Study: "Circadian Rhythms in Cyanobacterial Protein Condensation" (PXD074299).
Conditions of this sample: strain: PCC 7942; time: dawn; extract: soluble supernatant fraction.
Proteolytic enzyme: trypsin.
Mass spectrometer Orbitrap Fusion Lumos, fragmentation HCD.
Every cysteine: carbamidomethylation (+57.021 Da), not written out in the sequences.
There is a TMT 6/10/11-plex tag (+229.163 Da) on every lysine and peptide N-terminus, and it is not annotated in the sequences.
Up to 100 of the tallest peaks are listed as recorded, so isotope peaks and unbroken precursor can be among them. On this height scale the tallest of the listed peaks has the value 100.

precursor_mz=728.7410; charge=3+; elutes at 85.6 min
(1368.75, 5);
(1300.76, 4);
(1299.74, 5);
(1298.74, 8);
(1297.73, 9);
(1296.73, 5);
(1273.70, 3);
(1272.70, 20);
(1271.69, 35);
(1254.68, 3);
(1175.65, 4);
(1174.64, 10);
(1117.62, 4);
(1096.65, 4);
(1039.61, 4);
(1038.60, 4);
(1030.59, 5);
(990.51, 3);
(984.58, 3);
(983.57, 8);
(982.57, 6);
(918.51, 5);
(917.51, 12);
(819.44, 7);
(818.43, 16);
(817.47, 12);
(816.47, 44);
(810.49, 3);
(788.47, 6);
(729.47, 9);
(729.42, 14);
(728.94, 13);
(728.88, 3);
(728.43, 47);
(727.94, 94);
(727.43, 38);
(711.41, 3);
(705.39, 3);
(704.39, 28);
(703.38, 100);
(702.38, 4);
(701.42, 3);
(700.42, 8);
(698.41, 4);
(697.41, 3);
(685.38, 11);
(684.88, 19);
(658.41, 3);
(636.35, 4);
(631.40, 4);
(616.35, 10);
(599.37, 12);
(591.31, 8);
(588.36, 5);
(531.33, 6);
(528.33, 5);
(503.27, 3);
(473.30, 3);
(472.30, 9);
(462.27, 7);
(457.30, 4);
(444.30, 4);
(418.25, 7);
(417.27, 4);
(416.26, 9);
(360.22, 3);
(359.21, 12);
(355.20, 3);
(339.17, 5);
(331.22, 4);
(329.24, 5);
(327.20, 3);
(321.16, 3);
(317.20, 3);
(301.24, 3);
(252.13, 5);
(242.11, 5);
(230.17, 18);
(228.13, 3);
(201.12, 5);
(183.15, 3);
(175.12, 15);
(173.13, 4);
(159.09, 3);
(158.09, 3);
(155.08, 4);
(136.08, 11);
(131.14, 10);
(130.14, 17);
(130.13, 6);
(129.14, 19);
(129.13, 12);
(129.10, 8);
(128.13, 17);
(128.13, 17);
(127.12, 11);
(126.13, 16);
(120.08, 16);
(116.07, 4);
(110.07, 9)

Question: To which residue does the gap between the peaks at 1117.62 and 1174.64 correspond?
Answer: The interval measures 57.02 and matches glycine (G), residue mass 57.02.

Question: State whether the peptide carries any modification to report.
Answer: No modification to report.

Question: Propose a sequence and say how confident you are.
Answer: STLGDLPPGSLVNLESSLR
Confidence in the match: confident
Alternative assignments: none close

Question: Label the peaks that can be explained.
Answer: b5 (703.38), b6 (816.47), y12 (1271.69), b5 M+1 (704.39), y12 M+1 (1272.70), y13^2 (684.88), reporter (129.14), cleaved tag (230.17), reporter (130.14), reporter (128.13), reporter (128.13), y7 (818.43), reporter (126.13), y1 (175.12), reporter (129.13), b6 M+1 (817.47), y8 (917.51), y13^2 M+1 (685.38), reporter (127.12), reporter (131.14), y11 (1174.64), y5 (591.31), b2 (418.25), y7 M+1 (819.44), y4 (462.27), a6 (788.47), reporter (130.13), b3 (531.33), int. PPG (252.13), b4 (588.36), int. SL (201.12), int. PPGS (339.17), y8 M+1 (918.51), y9 (1030.59), int. PGS (242.11), y13 (1368.75), y12^2 (636.35), int. SL-28 (173.13), int. PG (155.08), y10 (1117.62), y11 M+1 (1175.65), b1 (317.20), y12 M+2 (1273.70), y12-17 (1254.68), int. NL (228.13), int. LVN (327.20), y1-17 (158.09), b5 M+2 (705.39), int. PGSL (355.20)
Probable co-eluting peptide: ELPQILDQLR (2+, m/z 727.43): y3 (416.26), b2 (472.30), b4 (697.41), b5 (810.49), y8 (982.57), b7 (1038.60)